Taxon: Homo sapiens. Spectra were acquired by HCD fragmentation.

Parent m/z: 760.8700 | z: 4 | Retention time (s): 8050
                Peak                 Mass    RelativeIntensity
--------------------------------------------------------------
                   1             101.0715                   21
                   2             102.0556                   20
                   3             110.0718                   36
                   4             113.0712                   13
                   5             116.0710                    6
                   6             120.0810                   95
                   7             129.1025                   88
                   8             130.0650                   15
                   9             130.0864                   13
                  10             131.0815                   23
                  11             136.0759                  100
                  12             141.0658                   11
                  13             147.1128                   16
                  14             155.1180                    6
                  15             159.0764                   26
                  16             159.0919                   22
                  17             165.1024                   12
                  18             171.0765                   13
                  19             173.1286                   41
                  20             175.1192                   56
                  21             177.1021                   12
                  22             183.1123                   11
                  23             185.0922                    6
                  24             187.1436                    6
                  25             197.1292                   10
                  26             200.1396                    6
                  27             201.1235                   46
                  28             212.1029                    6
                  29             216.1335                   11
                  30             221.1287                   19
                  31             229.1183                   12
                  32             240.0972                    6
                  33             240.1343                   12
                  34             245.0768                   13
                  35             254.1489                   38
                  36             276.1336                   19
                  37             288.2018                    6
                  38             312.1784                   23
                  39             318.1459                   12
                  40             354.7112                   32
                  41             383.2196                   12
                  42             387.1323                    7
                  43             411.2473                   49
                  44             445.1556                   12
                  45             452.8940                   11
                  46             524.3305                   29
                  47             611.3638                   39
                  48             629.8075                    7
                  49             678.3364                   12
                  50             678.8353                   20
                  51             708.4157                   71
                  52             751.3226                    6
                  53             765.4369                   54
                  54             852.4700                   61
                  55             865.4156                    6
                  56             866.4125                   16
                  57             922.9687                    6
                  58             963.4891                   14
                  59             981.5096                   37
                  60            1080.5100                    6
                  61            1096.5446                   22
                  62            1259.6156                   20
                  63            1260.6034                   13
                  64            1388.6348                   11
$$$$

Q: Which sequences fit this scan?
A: ASLSTFQQM(ox)WISKQEYDESGPSIVHR (0.99)

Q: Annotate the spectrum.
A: 136.0759 = imm Y, 120.0810 = imm F, 708.4157 = y_6, 852.4700 = y_8, 175.1192 = y_1, 765.4369 = y_7, 411.2473 = y_3, 201.1235 = internal-SL, 173.1286 = internal-SL-CO, 611.3638 = y_5, 254.1489 = b_3-H2O, 981.5096 = y_9, 110.0718 = imm H, 354.7112 = y_6++, 524.3305 = y_4, 159.0764 = b_2, 131.0815 = a_2, 312.1784 = y_2, 1096.5446 = y_10, 159.0919 = imm W, 101.0715 = imm Q, 1259.6156 = y_11, 102.0556 = imm E, 276.1336 = internal-FQ, 866.4125 = y_15++, 245.0768 = internal-DE, 383.2196 = y_7++, 183.1123 = internal-SL-H2O, 216.1335 = internal-SK, 141.0658 = b_2-H2O, 1388.6348 = y_12, 185.0922 = internal-PS, 1080.5100 = y_18-H2O++, 922.9687 = y_16++

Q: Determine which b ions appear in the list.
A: b2.

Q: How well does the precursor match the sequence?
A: Error +3.7 ppm vs. calculated m/z 760.8672.

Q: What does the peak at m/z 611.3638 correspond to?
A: What appears at m/z 611.3638 is y_5, namely the last 5 residues (SIVHR), charge 1+.

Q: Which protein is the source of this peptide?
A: Actin, cytoplasmic 2 (ACTG1, P63261), residues 347 to 372 (other genes whose proteins hold it: 6).